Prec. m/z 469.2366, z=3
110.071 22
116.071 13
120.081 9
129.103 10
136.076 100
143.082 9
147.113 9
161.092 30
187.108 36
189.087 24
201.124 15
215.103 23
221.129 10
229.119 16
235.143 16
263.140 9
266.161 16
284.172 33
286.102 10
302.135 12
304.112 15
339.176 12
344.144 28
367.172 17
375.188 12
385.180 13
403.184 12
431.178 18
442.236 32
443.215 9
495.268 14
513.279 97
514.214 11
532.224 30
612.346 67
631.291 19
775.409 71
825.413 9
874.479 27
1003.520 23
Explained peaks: y1 +K (147.11); y2 +H (284.17); y4 +SA (442.24); y5 +A (513.28); y6 +V (612.35); y7 +Y (775.41); y8 +V (874.48); y9 +E (1003.52); b2 +TS (189.09); b3 +D (304.11); b4 +V (403.18); b5 +E (532.22); b6 +V (631.29); y1-18 (129.10); y2-18 (266.16); y5-18 (495.27); b3-18 (286.10); b5-18 (514.21); a2 (161.09); a4 (375.19); internal-DV-28 (187.11); internal-VE-28 (201.12); internal-DV (215.10); internal-VE (229.12); internal-VY-28 (235.14); internal-VY (263.14); internal-SDV (302.14); internal-DVE (344.14); internal-ASAH (367.17); internal-SDVE (431.18); internal-DVEV (443.22); imm(H) (110.07); imm(Y) (136.08)
Interpretation: TSDVEVYVASAHK [confident]
Modified residues: none
Formula: C61H96N16O22
Precursor error: -0.4 ppm
Bond coverage: 10 of 12
Protein match: histidine--tRNA ligase (HisRS, Q8IQX8)
Residues: 464-476
Neutral mass: 1404.688 Da
Stretches of unproven order: T1-S2, S10-A11

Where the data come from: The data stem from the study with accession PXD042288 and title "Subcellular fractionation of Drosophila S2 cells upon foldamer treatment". Biological source: Drosophila melanogaster. Recorded for this sample: material: cultured cells; medium: Schneider's Drosophila medium; time: 48 h. Digestion was done with trypsin. The instrument was Q Exactive HF, and the fragmentation method was HCD.